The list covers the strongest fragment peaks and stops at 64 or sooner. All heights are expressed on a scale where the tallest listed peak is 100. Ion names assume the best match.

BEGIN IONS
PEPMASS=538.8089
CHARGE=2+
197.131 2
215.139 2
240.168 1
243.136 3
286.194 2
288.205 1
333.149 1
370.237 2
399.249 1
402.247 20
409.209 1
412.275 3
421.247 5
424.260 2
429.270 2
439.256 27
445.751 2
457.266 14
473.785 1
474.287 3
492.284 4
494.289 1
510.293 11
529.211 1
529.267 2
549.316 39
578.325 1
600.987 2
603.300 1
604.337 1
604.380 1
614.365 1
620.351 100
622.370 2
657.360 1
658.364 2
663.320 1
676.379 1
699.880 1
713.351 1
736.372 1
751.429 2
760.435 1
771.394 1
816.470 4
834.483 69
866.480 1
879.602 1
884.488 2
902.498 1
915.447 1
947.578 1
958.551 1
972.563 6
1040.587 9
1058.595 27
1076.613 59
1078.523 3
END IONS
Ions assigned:
620.351,y(5)+
834.483,y(6)+
1076.613,precursor+
549.316,y(4)+
439.256,b(3)-H2O+
402.247,y(3)+
457.266,b(3)+
510.293,b(4)-H2O+
474.287,y(7)++
243.136,b(2)+
884.488,b(7)-H2O+
215.139,a(2)+
429.270,a(3)+
902.498,b(7)+
657.360,b(5)-H2O+
947.578,y(7)+
771.394,b(6)-H2O+
288.205,y(2)+
Best candidate: ELK(+86.04)AFNIR (very likely)
Formula: C49H81N13O14 | Precursor mass error: +0.6 ppm | Share of listed intensity explained: 77% | Protein: DNA damage-binding protein 1 (Ddb1, Q3U1J4) | Measured neutral mass: 1075.603 Da | Order not fixed by the main ion series: none

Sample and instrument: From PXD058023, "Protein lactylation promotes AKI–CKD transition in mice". Source organism: Mus musculus. Recorded for this sample: material: kidney. Proteolysis was carried out with trypsin. Run on timsTOF Pro. Where isotope peaks gave a fragment's charge, it was converted to its singly charged m/z.